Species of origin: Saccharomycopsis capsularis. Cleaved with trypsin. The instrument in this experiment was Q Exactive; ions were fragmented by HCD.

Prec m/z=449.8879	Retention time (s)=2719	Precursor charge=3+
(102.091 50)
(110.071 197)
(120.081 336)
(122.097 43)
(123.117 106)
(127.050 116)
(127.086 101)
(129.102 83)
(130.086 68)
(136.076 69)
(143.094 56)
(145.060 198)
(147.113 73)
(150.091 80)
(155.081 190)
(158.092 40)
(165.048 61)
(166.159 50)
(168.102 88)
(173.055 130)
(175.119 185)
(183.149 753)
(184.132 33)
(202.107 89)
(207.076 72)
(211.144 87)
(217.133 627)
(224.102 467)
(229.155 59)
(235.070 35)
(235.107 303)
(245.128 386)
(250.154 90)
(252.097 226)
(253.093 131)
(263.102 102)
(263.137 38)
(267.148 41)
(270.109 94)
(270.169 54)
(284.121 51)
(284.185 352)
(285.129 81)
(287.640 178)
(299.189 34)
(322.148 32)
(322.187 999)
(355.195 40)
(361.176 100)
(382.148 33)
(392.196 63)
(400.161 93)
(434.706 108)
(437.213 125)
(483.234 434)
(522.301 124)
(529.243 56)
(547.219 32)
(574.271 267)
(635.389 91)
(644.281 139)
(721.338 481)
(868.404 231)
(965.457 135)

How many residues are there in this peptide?
11 residues in total.

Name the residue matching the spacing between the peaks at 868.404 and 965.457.
Gap of 97.053 observed, consistent with residue mass 97.053 for proline (P).

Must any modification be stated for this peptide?
None.

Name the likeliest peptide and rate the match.
DGPIPFFHDFR (0.99)

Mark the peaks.
imm(H) (110.071), imm(F) (120.081), GP-CO internal (127.086), a2 (145.060), GP internal (155.081), y1-NH3 (158.092), b2 (173.055), y1 (175.119), PI-CO internal (183.149), PI internal (211.144), PF-CO internal (217.133), DF-CO internal (235.107), PF internal (245.128), b3-H2O (252.097), HD internal (253.093), DF internal (263.102), b3 (270.109), y4 2+ (287.640), y2 (322.187), y5 2+ (361.176), PFF internal (392.196), FHD internal (400.161), y6 2+ (434.706), y3 (437.213), y7 2+ (483.234), y4 (574.271), PFFHD internal (644.281), y5 (721.338), y6 (868.404), y7 (965.457)

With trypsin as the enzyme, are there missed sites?
Count: 0.

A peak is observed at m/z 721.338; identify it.
The signal at m/z 721.338 is annotated y5: the last 5 residues (FHDFR), charge 1+.

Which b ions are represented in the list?
b2 and b3.

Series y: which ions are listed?
y1, y2, y3, y4, y5, y6 and y7.